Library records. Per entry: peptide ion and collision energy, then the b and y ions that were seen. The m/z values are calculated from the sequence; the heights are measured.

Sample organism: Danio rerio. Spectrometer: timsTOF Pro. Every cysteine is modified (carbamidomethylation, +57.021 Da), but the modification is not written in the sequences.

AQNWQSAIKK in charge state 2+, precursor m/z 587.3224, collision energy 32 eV
674.420 | 100 "y6+"
546.361 | 83 "y5+"
860.499 | 73 "y7+"
275.208 | 65 "y2+"
974.542 | 62 "y8+"
314.146 | 37 "b3+"
388.292 | 26 "y3+"
500.225 | 24 "b4+"
459.329 | 19 "y4+"
715.316 | 18 "b6+"
1027.532 | 16 "b9+"
200.103 | 10 "b2+"
786.353 | 10 "b7+"
899.437 | 6 "b8+"
628.284 | 5 "b5+"

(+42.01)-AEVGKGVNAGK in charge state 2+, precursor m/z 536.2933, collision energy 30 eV
730.421 | 100 "y8+"
829.489 | 43 "y9+"
545.304 | 38 "y6+"
389.214 | 28 "y4+"
683.372 | 26 "b7+"
673.399 | 25 "y7+"
399.187 | 23 "b4+"
342.166 | 20 "b3+"
243.098 | 19 "b2+"
527.282 | 19 "b5+"
488.283 | 17 "y5+"
275.171 | 15 "y3+"
584.304 | 12 "b6+"
868.452 | 8 "b9+"
797.415 | 6 "b8+"
958.532 | 6 "y10+"
925.474 | 5 "b10+"

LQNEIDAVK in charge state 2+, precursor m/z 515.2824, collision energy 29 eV
674.372 | 100 "y6+"
545.329 | 61 "y5+"
788.415 | 53 "y7+"
485.235 | 40 "b4+"
916.473 | 38 "y8+"
317.218 | 31 "y3+"
246.181 | 26 "y2+"
713.346 | 20 "b6+"
242.150 | 16 "b2+"
883.452 | 15 "b8+"
784.384 | 14 "b7+"
432.245 | 10 "y4+"
356.193 | 6 "b3+"

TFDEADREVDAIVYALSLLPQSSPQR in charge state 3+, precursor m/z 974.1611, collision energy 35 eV
799.406 | 100 "y7+"
904.939 | 51 "b16++"
400.206 | 49 "y7++"
625.270 | 43 "b11++"
613.349 | 42 "y11++"
556.807 | 41 "y10++"
400.230 | 33 "y3+"
912.490 | 31 "y8+"
1061.539 | 31 "b19++"
1004.997 | 31 "b18++"
364.150 | 30 "b3+"
456.749 | 30 "y8++"
681.812 | 30 "b12++"
848.397 | 30 "b15++"
731.346 | 23 "b13++"
1178.496 | 21 "b10+"
487.262 | 20 "y4+"
1261.126 | 18 "b23++"
948.455 | 17 "b17++"
812.878 | 15 "b14++"
1112.606 | 15 "y10+"
574.294 | 13 "y5+"
493.193 | 12 "b4+"
702.353 | 9 "y6+"
1025.574 | 7 "y9+"
1063.469 | 7 "b9+"
1174.094 | 7 "b21++"
1225.690 | 6 "y11+"
1362.617 | 6 "b12+"
1461.686 | 6 "b13+"

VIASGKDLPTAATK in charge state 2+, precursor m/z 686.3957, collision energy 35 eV
588.335 | 100 "y6+"
319.198 | 92 "y3+"
248.160 | 91 "y2+"
816.446 | 85 "y8+"
213.160 | 58 "b2+"
390.235 | 58 "y4+"
1001.563 | 51 "y10+"
701.419 | 49 "y7+"
284.197 | 48 "b3+"
784.456 | 38 "b8+"
1088.595 | 34 "y11+"
1124.631 | 31 "b12+"
491.282 | 26 "y5+"
1159.632 | 26 "y12+"
371.229 | 22 "b4+"
428.250 | 22 "b5+"
556.345 | 14 "b6+"
671.372 | 13 "b7+"
944.541 | 12 "y9+"
982.557 | 11 "b10+"
1053.594 | 10 "b11+"

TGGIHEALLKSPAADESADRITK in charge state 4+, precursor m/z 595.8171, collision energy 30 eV
554.311 | 100 "b11++"
637.323 | 69 "y12++"
731.388 | 67 "b15++"
703.410 | 61 "y6+"
329.182 | 59 "b4+"
595.283 | 56 "b6+"
795.910 | 54 "b16++"
466.241 | 51 "b5+"
553.278 | 50 "y10++"
680.839 | 46 "y13++"
517.346 | 44 "y4+"
1034.511 | 38 "y9+"
632.373 | 30 "y5+"
779.405 | 26 "b8+"
932.458 | 26 "b19++"
892.489 | 16 "b9+"
919.484 | 15 "y8+"

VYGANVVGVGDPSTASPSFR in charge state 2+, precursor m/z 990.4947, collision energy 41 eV
604.309 | 100 "b6+"
409.219 | 92 "y3+"
505.241 | 89 "b5+"
949.474 | 87 "y9+"
765.389 | 72 "y7+"
506.272 | 63 "y4+"
1031.516 | 63 "b11+"
664.341 | 61 "y6+"
263.139 | 56 "b2+"
703.377 | 55 "b7+"
760.399 | 51 "b8+"
1064.501 | 47 "y10+"
1376.680 | 47 "y14+"
916.489 | 41 "b10+"
320.160 | 36 "b3+"
322.187 | 35 "y2+"
859.467 | 35 "b9+"
391.198 | 33 "b4+"
593.304 | 32 "y5+"
1220.591 | 16 "y12+"
1277.612 | 16 "y13+"
1215.600 | 15 "b13+"
1121.522 | 13 "y11+"

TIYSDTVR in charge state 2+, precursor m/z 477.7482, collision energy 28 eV
740.357 | 100 "y6+"
577.294 | 51 "y5+"
375.235 | 27 "y3+"
490.262 | 10 "y4+"
853.441 | 9 "y7+"
274.187 | 7 "y2+"
378.202 | 3 "b3+"
215.139 | 3 "b2+"
681.309 | 2 "b6+"

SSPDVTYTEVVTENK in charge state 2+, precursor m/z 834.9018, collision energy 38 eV
261.156 | 100 "y2+"
587.267 | 88 "b6+"
486.219 | 82 "b5+"
919.473 | 67 "y8+"
689.383 | 65 "y6+"
818.425 | 45 "y7+"
491.246 | 35 "y4+"
1282.652 | 29 "y11+"
387.151 | 28 "b4+"
1178.558 | 28 "b11+"
390.198 | 25 "y3+"
750.330 | 25 "b7+"
590.314 | 23 "y5+"
1079.489 | 12 "b10+"
1183.584 | 12 "y10+"
272.124 | 9 "b3+"
980.421 | 9 "b9+"
1082.536 | 9 "y9+"
1397.679 | 9 "y12+"

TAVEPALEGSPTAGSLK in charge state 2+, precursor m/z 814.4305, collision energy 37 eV
868.441 | 100 "b9+"
475.287 | 93 "y5+"
272.160 | 83 "b3+"
498.256 | 81 "b5+"
946.484 | 79 "y10+"
817.441 | 78 "y9+"
569.293 | 76 "b6+"
760.420 | 60 "y8+"
401.203 | 43 "b4+"
1059.568 | 43 "y11+"
673.388 | 41 "y7+"
404.250 | 34 "y4+"
682.377 | 34 "b7+"
1356.701 | 21 "y14+"
811.420 | 17 "b8+"
347.229 | 16 "y3+"
1130.605 | 16 "y12+"
1227.658 | 16 "y13+"

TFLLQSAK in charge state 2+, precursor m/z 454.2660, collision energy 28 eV
546.325 | 100 "y5+"
659.409 | 66 "y6+"
433.241 | 41 "y4+"
305.182 | 27 "y3+"
249.123 | 22 "b2+"
806.477 | 14 "y7+"
761.419 | 13 "b7+"
475.292 | 11 "b4+"
603.350 | 11 "b5+"
362.207 | 6 "b3+"
218.150 | 6 "y2+"
690.382 | 3 "b6+"

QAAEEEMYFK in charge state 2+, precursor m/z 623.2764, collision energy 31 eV
846.370 | 100 "y6+"
717.328 | 68 "y5+"
457.245 | 66 "y3+"
975.413 | 60 "y7+"
294.181 | 55 "y2+"
1046.450 | 32 "y8+"
588.285 | 28 "y4+"
658.268 | 27 "b6+"
789.308 | 24 "b7+"
1117.487 | 14 "y9+"

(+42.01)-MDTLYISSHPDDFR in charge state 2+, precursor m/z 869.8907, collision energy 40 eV
649.294 | 100 "y5+"
437.214 | 91 "y3+"
390.133 | 79 "b3+"
960.417 | 67 "y8+"
503.217 | 65 "b4+"
666.280 | 62 "b5+"
786.353 | 41 "y6+"
322.187 | 35 "y2+"
289.085 | 31 "b2+"
866.396 | 20 "b7+"
873.385 | 15 "y7+"
552.241 | 13 "y4+"
1236.564 | 13 "y10+"
779.364 | 12 "b6+"
1073.501 | 10 "y9+"
1417.594 | 6 "b12+"
1090.487 | 6 "b9+"
1349.648 | 6 "y11+"